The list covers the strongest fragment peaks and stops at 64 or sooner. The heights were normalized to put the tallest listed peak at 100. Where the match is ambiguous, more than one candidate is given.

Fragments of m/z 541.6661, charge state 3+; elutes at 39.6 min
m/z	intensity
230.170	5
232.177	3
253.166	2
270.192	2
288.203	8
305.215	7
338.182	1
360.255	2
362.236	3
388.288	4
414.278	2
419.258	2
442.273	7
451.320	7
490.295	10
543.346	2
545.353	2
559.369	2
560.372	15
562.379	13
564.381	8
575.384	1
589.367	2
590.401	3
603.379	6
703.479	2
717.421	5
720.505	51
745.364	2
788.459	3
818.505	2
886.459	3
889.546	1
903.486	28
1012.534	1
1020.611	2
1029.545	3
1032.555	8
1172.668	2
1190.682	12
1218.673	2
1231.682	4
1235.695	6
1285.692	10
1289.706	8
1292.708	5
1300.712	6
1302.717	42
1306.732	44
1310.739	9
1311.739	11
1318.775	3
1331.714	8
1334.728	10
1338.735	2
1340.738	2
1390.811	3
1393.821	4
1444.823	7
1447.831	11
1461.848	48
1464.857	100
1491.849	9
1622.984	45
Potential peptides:
* (tmtpro)-GQLNADLRK(tmtpro): 99%
Modifications: a TMTpro tag on the N-terminus and a TMTpro tag on K9
Molecular formula: C58[13C]14H125N17[15N]4O20
Matched intensity: 28%
Cleavages seen: 7 of 8
Precursor neutral mass: 1621.976 Da
Specificity: one end was not made by the enzyme
Peaks accounted for: 305.215 cleaved tag; 362.236 b1; 451.320 y1; 490.295 b2; 575.384 a3; 590.401 y2-17; 603.379 b3; 703.479 y3-17; 717.421 b4; 720.505 y3; 788.459 b5; 818.505 y4-17; 886.459 b6-17; 889.546 y5-17; 903.486 b6; 1020.611 y6; 1172.668 b8; 1622.984 p

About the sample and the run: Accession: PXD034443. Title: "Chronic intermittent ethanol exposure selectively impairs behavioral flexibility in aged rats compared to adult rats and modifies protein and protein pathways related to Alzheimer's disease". Taxon: Rattus norvegicus. Experimental condition: material: hippocampus; time: aged (70 weeks old at start); tmt mix: ethanol gavage and water gavage rats; fraction: 8. The proteins were cleaved with trypsin. Measurements were performed with Q Exactive HF as the instrument.